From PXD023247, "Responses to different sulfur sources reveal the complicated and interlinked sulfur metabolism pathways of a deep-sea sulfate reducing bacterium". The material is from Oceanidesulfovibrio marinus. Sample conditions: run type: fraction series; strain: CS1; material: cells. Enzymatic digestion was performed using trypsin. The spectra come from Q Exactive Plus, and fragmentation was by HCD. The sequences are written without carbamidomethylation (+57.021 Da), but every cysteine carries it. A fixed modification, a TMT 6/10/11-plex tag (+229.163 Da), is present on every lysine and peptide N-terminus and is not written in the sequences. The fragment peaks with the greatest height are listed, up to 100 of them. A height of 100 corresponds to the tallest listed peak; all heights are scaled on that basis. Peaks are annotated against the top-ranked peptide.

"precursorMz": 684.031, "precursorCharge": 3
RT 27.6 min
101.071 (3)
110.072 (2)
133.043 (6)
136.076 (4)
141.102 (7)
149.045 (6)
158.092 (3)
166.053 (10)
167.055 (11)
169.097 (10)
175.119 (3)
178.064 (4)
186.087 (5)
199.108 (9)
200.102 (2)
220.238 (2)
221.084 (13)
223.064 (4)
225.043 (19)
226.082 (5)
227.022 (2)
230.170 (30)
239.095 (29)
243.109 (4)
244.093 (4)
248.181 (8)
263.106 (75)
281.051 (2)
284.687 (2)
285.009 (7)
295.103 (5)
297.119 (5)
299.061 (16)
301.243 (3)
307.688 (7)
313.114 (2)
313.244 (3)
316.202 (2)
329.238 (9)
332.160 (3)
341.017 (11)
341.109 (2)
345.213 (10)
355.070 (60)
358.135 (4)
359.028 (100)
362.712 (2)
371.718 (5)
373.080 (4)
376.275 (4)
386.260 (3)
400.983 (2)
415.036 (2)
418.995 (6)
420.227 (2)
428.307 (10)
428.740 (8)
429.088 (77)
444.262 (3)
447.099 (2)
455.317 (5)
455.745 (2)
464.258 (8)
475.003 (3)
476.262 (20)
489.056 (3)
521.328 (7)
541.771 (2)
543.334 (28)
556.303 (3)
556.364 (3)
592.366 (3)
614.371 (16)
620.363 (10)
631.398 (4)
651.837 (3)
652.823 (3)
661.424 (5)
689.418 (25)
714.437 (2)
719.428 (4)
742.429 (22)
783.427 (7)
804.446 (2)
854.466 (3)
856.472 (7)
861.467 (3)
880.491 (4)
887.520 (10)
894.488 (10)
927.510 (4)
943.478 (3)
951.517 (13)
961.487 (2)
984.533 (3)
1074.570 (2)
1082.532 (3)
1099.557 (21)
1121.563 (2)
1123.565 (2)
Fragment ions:
- y1 +M[Oxidation], 166.053
- y2 +P, 263.106
- y3 +K, 620.363
- y4 +Y, 783.427
- y5 +A, 854.466
- y6 +P, 951.517
- y6++, 476.262
- y8 +GD, 1123.565
- b1 +V, 329.238
- b2 +V, 428.307
- b3 +D, 543.334
- b4 +A, 614.371
- b5 +Q, 742.429
- b6 +N, 856.472
- b7 +A, 927.510
- b8 +G, 984.533
- b9 +D, 1099.557
- b13++, 894.488
- y2-CH4SO, 199.108
- y3-CH4SO, 556.364
- y4-CH4SO, 719.428
- y6-CH4SO, 887.520
- y6-CH4SO++, 444.262
- b9-NH3, 1082.532
- a1, 301.243
- a5, 714.437
- internal NAG, 243.109
- internal AGD, 244.093
- internal PAY, 332.160
- internal NAGD, 358.135
- internal AYK, 592.366
- internal PAYK, 689.418
- imm Q, 101.071
- imm Y, 136.076
- tag ion, 230.170
Suggested sequence: VVDAQNAGDPAYKPM[Oxidation] - very strong
Mods: oxidation on M15; Share of listed intensity explained: 41%; Bonds covered: 14 of 14; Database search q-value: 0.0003; Protein match: Malate synthase G (glcB, A0ABX6NK01); Position in protein: 667-681; Species: Oceanidesulfovibrio marinus; Specificity: one end was not made by the enzyme